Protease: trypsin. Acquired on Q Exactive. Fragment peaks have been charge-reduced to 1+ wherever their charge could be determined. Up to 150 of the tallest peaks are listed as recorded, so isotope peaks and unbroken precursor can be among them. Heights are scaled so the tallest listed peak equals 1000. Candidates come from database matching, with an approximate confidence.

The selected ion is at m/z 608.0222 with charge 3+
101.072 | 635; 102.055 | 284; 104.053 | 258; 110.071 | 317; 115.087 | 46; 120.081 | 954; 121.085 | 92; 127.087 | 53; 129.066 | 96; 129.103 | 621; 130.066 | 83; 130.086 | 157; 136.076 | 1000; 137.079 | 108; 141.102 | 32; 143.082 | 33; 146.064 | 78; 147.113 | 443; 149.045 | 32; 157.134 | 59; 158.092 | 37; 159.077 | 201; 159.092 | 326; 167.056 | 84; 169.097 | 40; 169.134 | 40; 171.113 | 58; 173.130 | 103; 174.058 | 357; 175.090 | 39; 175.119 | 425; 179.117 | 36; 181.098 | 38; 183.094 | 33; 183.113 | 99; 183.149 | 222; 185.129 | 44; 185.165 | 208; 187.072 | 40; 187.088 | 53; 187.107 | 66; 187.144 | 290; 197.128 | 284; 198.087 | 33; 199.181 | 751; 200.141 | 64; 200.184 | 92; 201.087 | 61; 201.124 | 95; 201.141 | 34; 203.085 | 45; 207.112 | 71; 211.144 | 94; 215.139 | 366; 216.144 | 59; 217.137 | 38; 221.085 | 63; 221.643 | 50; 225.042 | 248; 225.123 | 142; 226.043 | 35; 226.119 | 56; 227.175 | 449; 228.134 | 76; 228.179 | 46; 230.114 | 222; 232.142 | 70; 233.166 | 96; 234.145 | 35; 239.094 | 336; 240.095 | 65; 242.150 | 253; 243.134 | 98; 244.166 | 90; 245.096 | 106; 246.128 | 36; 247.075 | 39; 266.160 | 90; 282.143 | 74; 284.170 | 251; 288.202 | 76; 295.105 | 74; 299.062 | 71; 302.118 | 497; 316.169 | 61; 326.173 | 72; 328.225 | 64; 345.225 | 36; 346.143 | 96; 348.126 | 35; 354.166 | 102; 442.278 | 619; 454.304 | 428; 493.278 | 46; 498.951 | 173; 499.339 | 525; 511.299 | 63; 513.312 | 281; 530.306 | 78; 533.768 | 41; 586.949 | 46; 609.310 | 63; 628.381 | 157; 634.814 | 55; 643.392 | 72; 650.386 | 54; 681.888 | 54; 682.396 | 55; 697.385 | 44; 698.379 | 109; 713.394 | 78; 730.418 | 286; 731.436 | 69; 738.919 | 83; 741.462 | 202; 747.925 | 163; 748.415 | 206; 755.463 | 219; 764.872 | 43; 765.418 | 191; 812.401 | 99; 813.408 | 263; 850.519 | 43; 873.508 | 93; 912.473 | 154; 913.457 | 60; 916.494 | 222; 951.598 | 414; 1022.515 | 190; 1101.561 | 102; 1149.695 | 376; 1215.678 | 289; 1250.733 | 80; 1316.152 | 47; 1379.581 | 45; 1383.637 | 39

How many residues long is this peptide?
Length: 16 residues.

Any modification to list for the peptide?
Yes. Modification entry: oxidation on M5.

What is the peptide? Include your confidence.
LITPM(+15.99)TPTPLLEPVKR
Estimated confidence: 99%

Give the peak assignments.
{"175.119": "y1 +R", "499.339": "y4 +PVK", "628.381": "y5 +E", "741.462": "y6 +L", "951.598": "y8 +PL", "1149.695": "y10 +PT", "1250.733": "y11 +T", "747.925": "y13++ +PM(+15.99)", "498.951": "y13+++", "227.175": "b2 +LI", "328.225": "b3 +T", "158.092": "y1-NH3", "738.919": "y13-H2O++", "199.181": "a2", "102.055": "imm E", "104.053": "imm M", "200.184": "a2 iso1", "228.179": "b2 iso1"}